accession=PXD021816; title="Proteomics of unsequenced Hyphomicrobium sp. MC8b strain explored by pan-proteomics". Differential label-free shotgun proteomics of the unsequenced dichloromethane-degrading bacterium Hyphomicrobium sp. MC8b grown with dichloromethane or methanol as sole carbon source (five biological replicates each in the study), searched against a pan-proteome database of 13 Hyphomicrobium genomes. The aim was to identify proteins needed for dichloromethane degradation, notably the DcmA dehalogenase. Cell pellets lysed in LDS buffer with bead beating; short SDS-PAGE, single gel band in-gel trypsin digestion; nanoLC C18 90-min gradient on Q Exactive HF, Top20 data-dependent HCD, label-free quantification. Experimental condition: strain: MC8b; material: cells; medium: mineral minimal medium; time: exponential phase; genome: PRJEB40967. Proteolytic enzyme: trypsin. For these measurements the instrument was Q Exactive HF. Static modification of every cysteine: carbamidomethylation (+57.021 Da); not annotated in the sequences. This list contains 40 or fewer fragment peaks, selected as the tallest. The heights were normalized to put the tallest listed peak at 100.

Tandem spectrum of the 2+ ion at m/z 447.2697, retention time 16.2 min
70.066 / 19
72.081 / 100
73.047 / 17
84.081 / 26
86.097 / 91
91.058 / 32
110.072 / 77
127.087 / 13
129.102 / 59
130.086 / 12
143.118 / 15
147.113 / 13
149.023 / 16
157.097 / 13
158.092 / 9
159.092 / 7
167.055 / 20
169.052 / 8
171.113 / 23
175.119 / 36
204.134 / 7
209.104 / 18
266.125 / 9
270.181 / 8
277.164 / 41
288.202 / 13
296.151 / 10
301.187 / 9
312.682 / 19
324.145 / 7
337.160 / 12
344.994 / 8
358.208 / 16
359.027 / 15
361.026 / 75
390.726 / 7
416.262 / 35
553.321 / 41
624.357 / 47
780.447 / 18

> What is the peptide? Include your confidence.
LGVAHQLR
Reliability: high, 99%
Alternatives: nothing close

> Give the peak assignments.
V immonium (72.081), L/I immonium (86.097), H immonium (110.072), GV-CO internal (129.102), a2 (143.118), GV internal (157.097), y1-NH3 (158.092), b2 (171.113), y1 (175.119), AH internal (209.104), HQ internal (266.125), b3 (270.181), y4 2+ (277.164), y2 (288.202), y5 2+ (312.682), AHQ internal (337.160), y7 2+ (390.726), y3 (416.262), y4 (553.321), y5 (624.357), y7 (780.447)

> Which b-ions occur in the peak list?
b2 and b3.

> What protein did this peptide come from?
Glycosyltransferase involved in cell wall bisynthesis (SAMN04488557_0266, A0A1I7MU90, Hyphomicrobium facile), residues 253 to 260.

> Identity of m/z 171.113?
The peak at m/z 171.113 is assigned to b2, which represents the first 2 residues (LG), charge 1+.